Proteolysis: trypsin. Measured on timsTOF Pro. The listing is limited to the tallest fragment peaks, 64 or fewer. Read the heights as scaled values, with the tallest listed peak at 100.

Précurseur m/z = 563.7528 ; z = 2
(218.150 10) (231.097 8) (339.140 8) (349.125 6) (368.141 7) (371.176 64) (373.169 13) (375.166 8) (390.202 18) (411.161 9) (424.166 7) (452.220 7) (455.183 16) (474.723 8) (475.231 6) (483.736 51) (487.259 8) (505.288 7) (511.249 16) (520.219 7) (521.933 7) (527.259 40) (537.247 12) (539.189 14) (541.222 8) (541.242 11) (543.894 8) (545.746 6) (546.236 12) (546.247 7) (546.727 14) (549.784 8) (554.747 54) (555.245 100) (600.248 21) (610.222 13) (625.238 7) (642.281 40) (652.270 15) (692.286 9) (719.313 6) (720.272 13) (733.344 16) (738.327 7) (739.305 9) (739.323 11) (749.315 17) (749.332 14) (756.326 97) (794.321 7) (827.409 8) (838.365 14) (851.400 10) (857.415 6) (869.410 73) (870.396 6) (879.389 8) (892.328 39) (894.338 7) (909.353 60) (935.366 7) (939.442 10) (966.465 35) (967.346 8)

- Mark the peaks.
  y2 = 218.150 | y4 = 390.202 | y5 = 527.259 | y6 = 642.281 | y7 = 756.326 | y8 = 869.410 | y9 = 966.465 | y9 2+ = 483.736 | b3 = 371.176 | b5 = 600.248 | b7 = 794.321 | b8 = 909.353 | b8 2+ = 455.183 | y4-NH3 = 373.169 | y7-H2O = 738.327 | y7-NH3 = 739.305 | y8-H2O = 851.400 | y9-H2O 2+ = 474.723 | y9-NH3 2+ = 475.231 | b6-NH3 = 720.272 | b8-NH3 = 892.328 | prec-H2O 2+ = 554.747 | prec-NH3 2+ = 555.245

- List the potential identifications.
  C[+57.0215]PINDHGDAK
Estimated confidence: almost certain, 99%
Other contenders: -

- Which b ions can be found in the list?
  b3, b5, b7 and b8.

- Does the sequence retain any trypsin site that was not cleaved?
  Missed cleavages: none.

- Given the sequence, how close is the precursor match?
  +3.3 ppm, based on a calculated m/z of 563.7509.

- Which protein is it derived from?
  Saposin B-type domain-containing protein (EDS130_LOCUS25601, A0A814WQF1, Adineta ricciae), residues 125 to 134; it is shared, with other genes numbering 14.